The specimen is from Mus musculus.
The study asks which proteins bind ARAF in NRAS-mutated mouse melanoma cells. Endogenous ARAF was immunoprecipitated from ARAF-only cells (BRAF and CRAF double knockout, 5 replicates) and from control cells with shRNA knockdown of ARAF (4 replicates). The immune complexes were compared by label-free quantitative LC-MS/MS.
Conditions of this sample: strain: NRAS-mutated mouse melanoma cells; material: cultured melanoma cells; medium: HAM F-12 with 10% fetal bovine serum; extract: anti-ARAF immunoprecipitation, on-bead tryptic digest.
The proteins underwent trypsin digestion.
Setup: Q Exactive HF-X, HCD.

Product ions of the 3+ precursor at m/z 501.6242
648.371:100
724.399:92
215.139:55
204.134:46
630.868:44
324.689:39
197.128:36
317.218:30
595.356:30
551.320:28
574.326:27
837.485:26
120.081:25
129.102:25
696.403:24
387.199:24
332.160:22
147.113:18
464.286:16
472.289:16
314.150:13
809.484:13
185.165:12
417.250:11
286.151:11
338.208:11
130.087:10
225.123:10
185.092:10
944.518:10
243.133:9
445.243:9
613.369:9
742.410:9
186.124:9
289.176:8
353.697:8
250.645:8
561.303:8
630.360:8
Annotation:
m/z 147.113: y1
m/z 204.134: y2
m/z 317.218: y3
m/z 464.286: y4
m/z 551.320: y5
m/z 648.371: y6
m/z 324.689: y6++
m/z 574.326: y10++
m/z 630.868: y11++
m/z 243.133: b2
m/z 613.369: b5
m/z 742.410: b6
m/z 129.102: y1-H2O
m/z 130.087: y1-NH3
m/z 186.124: y2-H2O
m/z 630.360: y6-H2O
m/z 225.123: b2-H2O
m/z 338.208: b3-H2O
m/z 595.356: b5-H2O
m/z 724.399: b6-H2O
m/z 837.485: b7-H2O
m/z 215.139: a2
m/z 185.092: int(PS)
m/z 286.151: int(RE)
m/z 314.150: int(PSF-H2O)
m/z 332.160: int(PSF)
m/z 387.199: int(TRE)
m/z 445.243: int(LPSF)
m/z 120.081: imm. F
Rank 1: ELLTRELPSFLGK
Confidence in the match: near certain
Modifications: none | Molecular formula: C69H115N17O20 | Bond coverage: 10 of 12 | Precursor neutral mass: 1501.851 Da | Order taken from the database: E1-L2, T4-R5